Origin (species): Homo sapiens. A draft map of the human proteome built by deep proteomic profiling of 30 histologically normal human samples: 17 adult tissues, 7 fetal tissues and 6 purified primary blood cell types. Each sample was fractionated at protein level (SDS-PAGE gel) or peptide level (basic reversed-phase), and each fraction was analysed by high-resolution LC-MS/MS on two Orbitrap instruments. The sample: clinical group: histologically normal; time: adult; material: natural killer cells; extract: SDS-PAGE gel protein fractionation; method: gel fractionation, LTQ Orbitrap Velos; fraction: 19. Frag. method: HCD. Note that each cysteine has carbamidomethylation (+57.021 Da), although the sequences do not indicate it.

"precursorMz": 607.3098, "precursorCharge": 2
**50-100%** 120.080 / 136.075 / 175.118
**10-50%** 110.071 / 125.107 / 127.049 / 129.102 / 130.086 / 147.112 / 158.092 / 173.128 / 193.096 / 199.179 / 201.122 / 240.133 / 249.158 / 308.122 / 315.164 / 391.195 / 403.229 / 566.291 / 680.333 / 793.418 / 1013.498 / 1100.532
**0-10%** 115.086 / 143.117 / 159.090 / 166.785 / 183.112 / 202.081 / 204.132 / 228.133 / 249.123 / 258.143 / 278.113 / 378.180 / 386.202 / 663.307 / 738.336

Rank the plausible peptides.
LSGYINYLDR [high]

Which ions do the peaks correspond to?
175.118 y1, 403.229 y3, 566.291 y4, 680.333 y5, 793.418 y6, 1013.498 y8, 1100.532 y9, 201.122 b2, 258.143 b3, 158.092 y1-NH3, 386.202 y3-NH3, 663.307 y5-NH3, 183.112 b2-H2O, 240.133 b3-H2O, 173.128 a2, 228.133 internal IN, 278.113 internal NY, 308.122 internal SGY, 391.195 internal YIN, 136.075 immonium Y

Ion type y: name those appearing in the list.
y1, y3, y4, y5, y6, y8 and y9.

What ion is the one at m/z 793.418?
m/z 793.418 is assigned as y6, that is, the last 6 residues (INYLDR), charge 1+.